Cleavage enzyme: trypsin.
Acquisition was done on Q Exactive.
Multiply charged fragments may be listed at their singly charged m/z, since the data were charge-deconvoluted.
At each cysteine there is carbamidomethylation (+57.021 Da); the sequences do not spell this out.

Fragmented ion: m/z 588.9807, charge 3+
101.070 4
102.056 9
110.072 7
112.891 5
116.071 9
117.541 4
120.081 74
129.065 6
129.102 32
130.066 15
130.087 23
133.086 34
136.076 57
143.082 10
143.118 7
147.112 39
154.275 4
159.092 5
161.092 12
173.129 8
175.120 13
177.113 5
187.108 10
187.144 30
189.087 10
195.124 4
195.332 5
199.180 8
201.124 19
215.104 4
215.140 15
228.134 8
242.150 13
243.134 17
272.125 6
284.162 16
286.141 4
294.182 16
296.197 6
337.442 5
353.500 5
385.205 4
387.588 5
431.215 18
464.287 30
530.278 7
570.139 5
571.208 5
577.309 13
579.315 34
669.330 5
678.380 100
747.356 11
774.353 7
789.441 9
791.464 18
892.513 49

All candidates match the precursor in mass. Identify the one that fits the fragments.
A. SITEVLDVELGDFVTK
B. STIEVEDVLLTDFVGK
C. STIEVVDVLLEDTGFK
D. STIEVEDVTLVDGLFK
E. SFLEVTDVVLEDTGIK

(D)

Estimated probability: 0.99
Annotated peaks:
102.056: imm(E)
120.081: imm(F)
129.102: y1-H2O
130.087: y1-NH3
147.112: y1
161.092: a2
173.129: int(VT-CO)
187.108: int(DV-CO)
187.144: int(TI-CO)
189.087: b2
201.124: int(VT)
215.104: int(DV)
215.140: int(TI)
243.134: int(IE)
272.125: int(VDG)
284.162: b3-H2O
286.141: int(DGL)
294.182: y2
431.215: b4
464.287: y4
530.278: b5
579.315: y5
678.380: y6
774.353: b7
791.464: y7
892.513: y8